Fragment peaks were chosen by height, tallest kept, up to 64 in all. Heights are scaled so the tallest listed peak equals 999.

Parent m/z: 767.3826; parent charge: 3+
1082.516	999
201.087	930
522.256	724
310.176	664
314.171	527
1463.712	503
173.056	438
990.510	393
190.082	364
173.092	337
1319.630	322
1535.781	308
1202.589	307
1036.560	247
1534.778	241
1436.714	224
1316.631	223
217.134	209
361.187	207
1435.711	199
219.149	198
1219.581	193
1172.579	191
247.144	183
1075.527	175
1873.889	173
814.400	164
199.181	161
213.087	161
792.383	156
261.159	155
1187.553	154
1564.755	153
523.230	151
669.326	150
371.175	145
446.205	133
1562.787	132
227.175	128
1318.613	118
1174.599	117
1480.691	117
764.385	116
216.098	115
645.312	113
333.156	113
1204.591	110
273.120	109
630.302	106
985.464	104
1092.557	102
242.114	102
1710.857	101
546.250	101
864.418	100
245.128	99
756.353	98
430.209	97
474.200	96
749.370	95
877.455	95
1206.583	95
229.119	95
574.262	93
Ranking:
  AELLFVFNFHPTQSFPDYK | almost certain
Calculated mass: 2299.1314 Da
Matched intensity: 39%
From protein: 1,4-alpha-glucan branching enzyme (g.36444, A0A1B6GZP8)
Position in protein: 613-631
Residues the ladder does not order: A1-E2, F5-F7, N8-F9, T12-Q13, P16-D17, Y18-K19
What each peak is: 1082.52: y9, 201.09: b2, 522.26: y4, 310.18: y2, 314.17: b3, 173.09: a2, 361.19: VFN internal, 1219.58: y10, 1873.89: y15, 669.33: y5, 1480.69: y12, 764.39: b13-NH3++, 985.46: y8, 546.25: FNFH internal, 756.35: y6

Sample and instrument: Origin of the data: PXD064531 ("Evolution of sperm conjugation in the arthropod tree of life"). The proteins had been digested by trypsin. MS instrument: Orbitrap Fusion Lumos.